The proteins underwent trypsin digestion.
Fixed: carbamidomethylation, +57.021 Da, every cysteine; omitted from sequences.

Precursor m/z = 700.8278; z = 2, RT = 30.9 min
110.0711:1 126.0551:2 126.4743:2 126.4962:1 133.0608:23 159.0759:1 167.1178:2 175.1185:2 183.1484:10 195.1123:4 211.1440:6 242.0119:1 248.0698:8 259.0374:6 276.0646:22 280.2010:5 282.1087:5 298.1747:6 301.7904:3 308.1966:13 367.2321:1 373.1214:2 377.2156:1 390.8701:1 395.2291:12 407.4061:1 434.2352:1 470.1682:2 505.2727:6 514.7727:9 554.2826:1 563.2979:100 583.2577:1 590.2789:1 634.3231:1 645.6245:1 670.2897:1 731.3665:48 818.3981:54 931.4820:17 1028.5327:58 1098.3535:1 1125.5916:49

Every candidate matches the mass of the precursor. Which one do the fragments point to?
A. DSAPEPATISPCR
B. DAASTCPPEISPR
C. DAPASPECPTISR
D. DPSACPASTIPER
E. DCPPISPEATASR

E fits best. A count of matched b and y ions gives 1 for A, 1 for B, 1 for C, 1 for D and 16 for E.

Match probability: 99%
Labelled peaks: 159.0759 -> int. AS, 167.1178 -> int. PP-CO, 175.1185 -> y1, 183.1484 -> int. PI-CO, 195.1123 -> int. PP, 211.1440 -> int. PI, 248.0698 -> a2, 276.0646 -> b2, 298.1747 -> int. PIS, 308.1966 -> int. PPI, 373.1214 -> b3, 395.2291 -> int. PPIS, 434.2352 -> y4, 470.1682 -> b4, 505.2727 -> y5, 514.7727 -> y10^2, 563.2979 -> y11^2, 583.2577 -> b5, 634.3231 -> y6, 670.2897 -> b6, 731.3665 -> y7, 818.3981 -> y8, 931.4820 -> y9, 1028.5327 -> y10, 1125.5916 -> y11